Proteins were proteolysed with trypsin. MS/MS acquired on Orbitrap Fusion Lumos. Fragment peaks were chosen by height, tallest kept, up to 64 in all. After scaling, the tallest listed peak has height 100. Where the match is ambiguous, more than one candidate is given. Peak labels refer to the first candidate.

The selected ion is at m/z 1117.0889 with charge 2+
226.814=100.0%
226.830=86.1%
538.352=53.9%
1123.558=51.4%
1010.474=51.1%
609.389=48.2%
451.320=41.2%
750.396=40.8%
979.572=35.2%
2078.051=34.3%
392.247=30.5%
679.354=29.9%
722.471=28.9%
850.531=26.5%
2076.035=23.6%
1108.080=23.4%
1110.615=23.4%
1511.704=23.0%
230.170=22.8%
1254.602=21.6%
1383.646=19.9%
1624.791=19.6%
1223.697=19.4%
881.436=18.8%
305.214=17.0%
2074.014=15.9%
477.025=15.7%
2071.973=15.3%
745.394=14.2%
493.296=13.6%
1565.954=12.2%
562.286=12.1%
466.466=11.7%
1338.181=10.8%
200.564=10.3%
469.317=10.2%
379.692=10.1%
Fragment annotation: 451.320: y1 +K[TMTpro]; 538.352: y2 +S; 609.389: y3 +A; 722.471: y4 +L; 850.531: y5 +Q; 979.572: y6 +E; 1110.615: y7 +M; 1223.697: y8 +L; 392.247: b1 +[TMTpro]-S; 493.296: b2 +T; 679.354: b4 +GE; 750.396: b5 +A; 881.436: b6 +M; 1010.474: b7 +E; 1123.558: b8 +L; 1254.602: b9 +M; 1383.646: b10 +E; 1511.704: b11 +Q; 1624.791: b12 +L; 1108.080: precursor-H2O++; 305.214: cleaved tag
Call: [TMTpro]-STGEAMELMEQLASK[TMTpro] - very strong
Modified residues: a TMTpro tag on the N-terminus and a TMTpro tag on K15 | Chemical formula: C82[13C]14H163N19[15N]4O32S2 | Calculated mass: 2232.1627 Da | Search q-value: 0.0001 | Residues the ladder does not order: G3-E4